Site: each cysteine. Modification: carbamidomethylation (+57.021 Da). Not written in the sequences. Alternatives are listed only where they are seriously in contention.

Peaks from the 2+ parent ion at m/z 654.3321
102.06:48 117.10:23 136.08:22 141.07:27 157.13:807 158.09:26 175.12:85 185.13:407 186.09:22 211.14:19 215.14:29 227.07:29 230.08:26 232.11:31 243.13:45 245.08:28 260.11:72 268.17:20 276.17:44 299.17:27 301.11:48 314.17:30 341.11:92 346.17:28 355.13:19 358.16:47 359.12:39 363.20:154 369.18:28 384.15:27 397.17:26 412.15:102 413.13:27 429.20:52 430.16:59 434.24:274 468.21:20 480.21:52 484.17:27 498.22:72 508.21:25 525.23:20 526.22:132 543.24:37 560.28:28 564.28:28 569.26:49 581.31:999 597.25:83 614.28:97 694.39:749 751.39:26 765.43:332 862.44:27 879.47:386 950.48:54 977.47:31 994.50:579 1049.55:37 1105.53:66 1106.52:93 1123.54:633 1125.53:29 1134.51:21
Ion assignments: {"581.31": "y5", "157.13": "a2", "694.39": "y6", "1123.54": "y10", "994.50": "y9", "185.13": "b2", "879.47": "y8", "765.43": "y7", "434.24": "y4", "363.20": "y3", "526.22": "b5-NH3", "614.28": "b6", "1106.52": "y10-NH3", "341.11": "internal EDN-H2O", "175.12": "y1", "597.25": "b6-NH3", "1105.53": "y10-H2O", "430.16": "internal EDNA", "429.20": "b4", "102.06": "E immonium", "301.11": "internal DNA", "358.16": "internal LED", "243.13": "internal LE", "276.17": "y2", "359.12": "internal EDN", "543.24": "b5", "977.47": "y9-NH3", "314.17": "b3", "215.14": "internal LE-CO", "227.07": "internal ED-H2O", "245.08": "internal ED", "564.28": "y5-NH3", "346.17": "y3-NH3", "862.44": "y8-NH3", "299.17": "internal NAI", "158.09": "y1-NH3", "230.08": "internal DN", "186.09": "internal NA", "525.23": "b5-H2O"}
Possible identities:
- ALEDNAIFASTR, 99%
Formula: C56H90N16O20
Intensity explained: 88%
Backbone bonds with an ion: 10 of 11
Measured neutral mass: 1306.650 Da
Order taken from the database: A1-L2

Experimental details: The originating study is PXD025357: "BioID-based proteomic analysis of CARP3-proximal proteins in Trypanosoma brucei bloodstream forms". The material is from Trypanosoma brucei. The study asks which proteins lie close to the flagellar tip protein CARP3, which is needed for social motility and tsetse fly salivary gland colonization in Trypanosoma brucei. Recorded for this sample: material: cells; time: bloodstream form. The protein sample was treated with trypsin for digestion. The instrument used was Q Exactive. Fragments with a clear isotope pattern were recalculated as singly charged ions.